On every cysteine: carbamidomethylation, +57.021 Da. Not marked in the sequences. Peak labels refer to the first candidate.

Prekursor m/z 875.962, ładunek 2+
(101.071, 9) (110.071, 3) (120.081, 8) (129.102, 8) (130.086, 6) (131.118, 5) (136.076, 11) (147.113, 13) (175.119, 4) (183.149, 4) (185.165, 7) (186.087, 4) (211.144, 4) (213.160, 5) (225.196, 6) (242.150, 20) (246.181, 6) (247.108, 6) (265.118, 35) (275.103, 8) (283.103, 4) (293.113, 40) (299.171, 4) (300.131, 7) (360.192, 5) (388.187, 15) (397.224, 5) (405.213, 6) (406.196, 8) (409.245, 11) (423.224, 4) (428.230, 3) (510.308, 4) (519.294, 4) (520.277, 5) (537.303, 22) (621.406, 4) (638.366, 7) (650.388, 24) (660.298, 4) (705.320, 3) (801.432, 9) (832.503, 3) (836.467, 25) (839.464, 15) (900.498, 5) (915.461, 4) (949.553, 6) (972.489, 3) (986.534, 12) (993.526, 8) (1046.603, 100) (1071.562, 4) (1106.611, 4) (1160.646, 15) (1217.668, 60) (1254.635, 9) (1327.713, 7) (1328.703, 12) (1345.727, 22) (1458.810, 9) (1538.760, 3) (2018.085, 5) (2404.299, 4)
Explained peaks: 147.113 y1; 246.181 y2; 409.245 y3; 537.303 y4; 650.388 y5; 836.467 y6; 949.553 y7; 1046.603 y8; 1160.646 y9; 1217.668 y10; 1345.727 y11; 1458.810 y12; 293.113 b2; 406.196 b3; 705.320 b6; 915.461 b8; 129.102 y1-H2O; 130.086 y1-NH3; 519.294 y4-H2O; 520.277 y4-NH3; 1328.703 y11-NH3; 275.103 b2-H2O; 388.187 b3-H2O; 265.118 a2; 183.149 int(PL-CO); 186.087 int(QG); 211.144 int(PL); 242.150 int(LQ); 299.171 int(LQG); 300.131 int(QGN); 397.224 int(PLW); 405.213 int(YLQ); 428.230 int(WIQ); 510.308 int(PLWI); 638.366 int(PLWIQ); 801.432 int(PLWIQY); 101.071 Q immonium; 136.076 Y immonium
Likeliest peptide: EYLQGNPLWIQYVK (confident)
Modifications: none
Elemental formula: C84H123N19O22
Calculated mass: 1749.9090 Da
Matched intensity: 79%
Bond coverage: 12 of 13
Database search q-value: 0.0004

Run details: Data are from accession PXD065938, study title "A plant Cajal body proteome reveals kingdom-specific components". The sample is from Nicotiana benthamiana. Recorded for this sample: material: leaf nuclear fractions and isolated Cajal bodies; extract: fluorescence-activated sorted nuclei and particles, crosslink reversed; method: label-free, Orbitrap Exploris 480, top20 HCD; pooled peak list. Enzyme: trypsin. Fragment peaks have been charge-reduced to 1+ wherever their charge could be determined.